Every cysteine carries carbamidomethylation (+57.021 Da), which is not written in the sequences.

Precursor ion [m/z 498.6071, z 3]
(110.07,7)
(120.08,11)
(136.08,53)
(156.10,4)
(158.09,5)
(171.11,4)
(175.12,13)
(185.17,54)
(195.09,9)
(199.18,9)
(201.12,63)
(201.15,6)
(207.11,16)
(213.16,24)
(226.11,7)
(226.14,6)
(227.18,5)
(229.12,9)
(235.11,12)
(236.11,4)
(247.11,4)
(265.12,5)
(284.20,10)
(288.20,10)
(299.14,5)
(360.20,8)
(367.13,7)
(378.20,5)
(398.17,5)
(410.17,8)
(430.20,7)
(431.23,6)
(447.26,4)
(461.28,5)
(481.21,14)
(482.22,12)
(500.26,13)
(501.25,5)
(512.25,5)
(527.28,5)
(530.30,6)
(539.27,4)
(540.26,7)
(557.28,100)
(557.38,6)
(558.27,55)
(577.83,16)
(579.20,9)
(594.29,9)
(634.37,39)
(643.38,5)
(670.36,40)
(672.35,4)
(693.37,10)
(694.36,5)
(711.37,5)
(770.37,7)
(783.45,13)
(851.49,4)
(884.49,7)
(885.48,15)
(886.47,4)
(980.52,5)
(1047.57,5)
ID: LVAYYTLIGAS(-18.01)GQR 0.80 / none of these 0.20
Assigned peaks: 136.08 = Y immonium; 158.09 = y1-NH3; 171.11 = int VA; 175.12 = y1; 185.17 = a2; 199.18 = int LI-CO; 207.11 = int AY-CO; 213.16 = b2; 227.18 = int LI; 235.11 = int AY; 247.11 = int YT-H2O; 265.12 = int YT; 284.20 = b3; 360.20 = y3; 378.20 = int YTL; 398.17 = int AYY; 447.26 = b4; 500.26 = y5; 539.27 = y6-H2O; 540.26 = y6-NH3; 557.28 = y6; 670.36 = y7; 693.37 = b6-H2O; 711.37 = b6; 783.45 = y8; 884.49 = y9; 1047.57 = y10

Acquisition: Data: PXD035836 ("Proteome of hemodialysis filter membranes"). Taxonomy: Homo sapiens. Dialyzers rinsed with saline, adsorbed proteins eluted with chaotropic buffer; SP3 digestion with trypsin/LysC, peptide desalting; nanoLC C18 reversed phase, label-free DDA on Orbitrap Fusion Lumos or Orbitrap Exploris 480 with FAIMS (-40/-60 V), technical duplicates. The sample: material: hemodialysis membrane eluate; clinical group: end stage renal disease; treatment: hemodialysis; extract: chaotropic buffer elution; time: day 5; method: Orbitrap Exploris 480 with FAIMS. Protease for the digest: trypsin. Fragmentation used: HCD.